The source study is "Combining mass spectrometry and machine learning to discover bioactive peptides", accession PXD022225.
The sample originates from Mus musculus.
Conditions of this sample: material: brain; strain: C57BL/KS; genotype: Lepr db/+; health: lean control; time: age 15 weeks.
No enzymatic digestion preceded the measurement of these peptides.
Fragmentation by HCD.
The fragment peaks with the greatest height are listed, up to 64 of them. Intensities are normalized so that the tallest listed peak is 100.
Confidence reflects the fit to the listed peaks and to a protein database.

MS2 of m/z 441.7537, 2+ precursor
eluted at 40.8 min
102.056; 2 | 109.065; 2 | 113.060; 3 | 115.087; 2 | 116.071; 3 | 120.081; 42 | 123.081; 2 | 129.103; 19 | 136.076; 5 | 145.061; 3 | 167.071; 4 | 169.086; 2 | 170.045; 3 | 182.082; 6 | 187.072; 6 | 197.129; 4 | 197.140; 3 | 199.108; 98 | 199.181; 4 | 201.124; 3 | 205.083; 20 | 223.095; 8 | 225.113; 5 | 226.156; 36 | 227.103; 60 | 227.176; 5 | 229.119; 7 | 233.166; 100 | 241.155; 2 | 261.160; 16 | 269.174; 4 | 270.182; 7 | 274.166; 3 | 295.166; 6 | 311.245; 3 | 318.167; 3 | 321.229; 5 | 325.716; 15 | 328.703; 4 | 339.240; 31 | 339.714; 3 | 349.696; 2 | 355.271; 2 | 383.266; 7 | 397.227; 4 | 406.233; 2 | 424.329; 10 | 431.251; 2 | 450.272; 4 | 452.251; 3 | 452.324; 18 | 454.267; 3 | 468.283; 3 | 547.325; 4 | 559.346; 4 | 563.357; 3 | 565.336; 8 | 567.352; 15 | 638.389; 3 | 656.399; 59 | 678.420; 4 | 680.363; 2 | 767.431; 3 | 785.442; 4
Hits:
#1 PEPKIIDA [almost certain, 99%]
Mods: none
Molecular formula: C40H67N9O13
Monoisotopic mass: 881.4858 Da
Precursor mass error: +7.9 ppm
Protein: Cytochrome c oxidase subunit 5A, mitochondrial (Cox5a, P12787)
Fragment matches: {"immonium E": 102.06, "y2-18": 187.07, "a2": 199.11, "internal II-28": 199.18, "internal ID-28": 201.12, "y2": 205.08, "internal PK": 226.16, "b2": 227.10, "internal II": 227.18, "internal ID": 229.12, "b5-18^2": 274.17, "y3": 318.17, "y6^2": 328.70, "internal PKI": 339.24, "b6^2": 339.71, "internal KII": 355.27, "b7^2": 397.23, "y4": 431.25, "b4": 452.25, "internal PKII": 452.32, "internal EPKI": 468.28, "b5-18": 547.33, "y5": 559.35, "b5": 565.34, "internal PKIID": 567.35, "y6-18": 638.39, "y6": 656.40, "b6": 678.42, "y7-18": 767.43, "y7": 785.44}